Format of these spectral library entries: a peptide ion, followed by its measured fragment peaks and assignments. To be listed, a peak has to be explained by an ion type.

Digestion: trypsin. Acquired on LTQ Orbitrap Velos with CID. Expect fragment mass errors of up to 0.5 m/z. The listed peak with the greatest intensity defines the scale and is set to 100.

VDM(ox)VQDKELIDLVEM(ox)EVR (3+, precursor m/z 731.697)
403.34 6 y3
550.27 21 y4
560.52 7 y9^2
594.35 22 b10^2
651.96 90 b11^2
661.27 8 y5-H2O
679.31 97 y5
680.33 20 y5 13C
708.48 72 b12^2
748.86 7 b13-H2O^2
757.98 33 b13^2
778.39 65 y6
779.42 25 y6 13C
822.61 17 b14^2
832.36 6 b7
891.48 15 y7
896.18 23 b15^2
907.53 10 y15-H2O^2
960.66 45 b16^2
1001.15 7 b17-H2O^2
1006.51 31 y8
1007.45 10 y8 13C
1010.23 100 b17^2
1074.48 15 b9
1075.58 6 b9 13C
1187.71 13 b10
1302.71 8 b11
Posterior probability: 99%